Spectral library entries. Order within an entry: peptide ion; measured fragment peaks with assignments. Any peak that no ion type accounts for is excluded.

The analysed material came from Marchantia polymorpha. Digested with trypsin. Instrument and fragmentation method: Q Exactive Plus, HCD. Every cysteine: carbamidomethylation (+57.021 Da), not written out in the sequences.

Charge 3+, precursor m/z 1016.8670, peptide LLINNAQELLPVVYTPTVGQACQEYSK
(129.1018;7) = y1-H2O
(136.0753;30) = imm(Y)
(147.1124;7) = y1
(169.1329;23) = internal PV-CO
(197.1278;39) = internal PV
(199.1069;6) = y3 2+
(227.1745;15) = b2
(229.0930;5) = internal NN
(234.1440;11) = y2
(237.1232;6) = internal YT-CO
(265.1175;6) = internal YT
(296.1959;36) = internal PVV
(300.1291;6) = internal NNA
(364.1850;5) = internal VYT
(397.2060;7) = y3
(459.2584;9) = internal PVVY
(560.3029;11) = internal PVVYT
(684.3153;53) = y12 2+
(734.8369;8) = y13 2+
(807.3629;5) = y14-H2O 2+
(814.3386;12) = y6
(879.4573;11) = b8-NH3
(885.3687;17) = y7
(896.4850;21) = b8
(992.5440;16) = b9-NH3
(1009.5634;37) = b9
(1013.4329;6) = y8
(1070.4543;49) = y9
(1105.6257;16) = b10-NH3
(1122.6510;38) = b10
(1169.5204;11) = y10
(1270.5640;8) = y11
(1349.6006;5) = y12-H2O
(1350.5979;5) = y12-NH3
(1367.6230;100) = y12
(1631.7308;17) = y14
Estimated confidence: very strong, 99%